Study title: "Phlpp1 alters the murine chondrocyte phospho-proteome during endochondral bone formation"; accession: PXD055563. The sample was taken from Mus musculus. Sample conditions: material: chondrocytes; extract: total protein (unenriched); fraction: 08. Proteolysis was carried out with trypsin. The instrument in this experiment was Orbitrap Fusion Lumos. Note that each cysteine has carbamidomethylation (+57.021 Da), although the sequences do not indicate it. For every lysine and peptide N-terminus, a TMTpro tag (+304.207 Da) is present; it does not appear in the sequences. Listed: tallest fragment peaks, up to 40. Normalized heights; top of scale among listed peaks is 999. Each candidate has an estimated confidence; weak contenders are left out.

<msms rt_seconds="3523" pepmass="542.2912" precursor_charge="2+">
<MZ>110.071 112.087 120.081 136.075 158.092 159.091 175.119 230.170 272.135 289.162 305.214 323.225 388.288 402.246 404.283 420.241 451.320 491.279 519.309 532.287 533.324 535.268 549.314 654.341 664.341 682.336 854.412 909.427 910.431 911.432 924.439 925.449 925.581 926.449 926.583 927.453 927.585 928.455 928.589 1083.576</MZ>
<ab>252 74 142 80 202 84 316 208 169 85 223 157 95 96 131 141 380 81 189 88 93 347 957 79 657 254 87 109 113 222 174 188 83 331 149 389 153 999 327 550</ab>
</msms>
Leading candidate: DDFLGGR (0.99)
Molecular formula: C41[13C]7H75N11[15N]2O15
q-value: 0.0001
Precursor neutral mass: 1082.568 Da
Fragment annotation: imm R-NH3 = 112.087, imm F = 120.081, y1-NH3 = 158.092, y1 = 175.119, y3-NH3 = 272.135, y3 = 289.162, cleaved tag = 305.214, y4 = 402.246, b1 = 420.241, y5-NH3 = 532.287, b2 = 535.268, y5 = 549.314, a3 = 654.341, y6 = 664.341, b3 = 682.336, prec = 1083.576